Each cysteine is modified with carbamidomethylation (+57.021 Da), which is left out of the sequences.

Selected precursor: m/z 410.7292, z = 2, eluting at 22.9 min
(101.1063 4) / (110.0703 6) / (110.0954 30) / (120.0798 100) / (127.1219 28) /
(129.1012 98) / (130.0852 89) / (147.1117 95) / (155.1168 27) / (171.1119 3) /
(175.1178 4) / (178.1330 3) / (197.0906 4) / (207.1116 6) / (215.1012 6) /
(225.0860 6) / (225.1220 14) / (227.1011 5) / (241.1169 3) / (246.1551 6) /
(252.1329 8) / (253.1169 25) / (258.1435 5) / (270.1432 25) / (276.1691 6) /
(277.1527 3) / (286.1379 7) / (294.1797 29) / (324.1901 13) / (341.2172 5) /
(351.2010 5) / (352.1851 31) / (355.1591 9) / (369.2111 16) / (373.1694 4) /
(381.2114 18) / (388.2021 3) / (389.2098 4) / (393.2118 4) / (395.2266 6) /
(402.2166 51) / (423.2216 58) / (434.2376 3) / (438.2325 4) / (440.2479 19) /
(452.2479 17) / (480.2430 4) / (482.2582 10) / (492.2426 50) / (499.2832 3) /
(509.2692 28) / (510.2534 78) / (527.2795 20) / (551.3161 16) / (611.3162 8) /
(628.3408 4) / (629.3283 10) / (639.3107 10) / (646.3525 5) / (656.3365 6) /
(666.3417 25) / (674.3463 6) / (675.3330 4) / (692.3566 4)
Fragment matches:
m/z 101.1063: immonium K
m/z 120.0798: immonium F
m/z 127.1219: a1
m/z 129.1012: y1-H2O
m/z 130.0852: y1-NH3
m/z 147.1117: y1
m/z 155.1168: b1
m/z 171.1119: int VA
m/z 215.1012: int DV
m/z 252.1329: b2-H2O
m/z 253.1169: b2-NH3
m/z 258.1435: int VAS
m/z 270.1432: b2
m/z 276.1691: y2-H2O
m/z 277.1527: y2-NH3
m/z 286.1379: int DVA
m/z 294.1797: y2
m/z 341.2172: a3
m/z 351.2010: b3-H2O
m/z 352.1851: b3-NH3
m/z 369.2111: b3
m/z 373.1694: int DVAS
m/z 381.2114: y3
m/z 402.2166: precursor-NH3++
m/z 423.2216: b4-NH3
m/z 434.2376: y4-H2O
m/z 440.2479: b4
m/z 452.2479: y4
m/z 499.2832: a5
m/z 509.2692: b5-H2O
m/z 510.2534: b5-NH3
m/z 527.2795: b5
m/z 551.3161: y5
m/z 646.3525: a6
m/z 656.3365: b6-H2O
m/z 666.3417: y6
m/z 674.3463: b6
Suggested sequence: [Delta:H(2)C(2)]-KDVASFK, probability 0.90
Modified residues: an acetaldehyde adduct on the N-terminus | Matched intensity: 81% | Cleavages seen: 6 of 6 | From protein: Large ribosomal subunit protein uL5 (rplE, A5FMY8) | Protein's organism: Flavobacterium johnsoniae | Neutral mass: 819.444 Da

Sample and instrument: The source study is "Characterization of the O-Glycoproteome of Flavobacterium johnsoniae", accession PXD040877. The sample comes from Flavobacterium johnsoniae UW101. Proteolytic enzyme: trypsin. What were the spectra measured on? Orbitrap Fusion Lumos.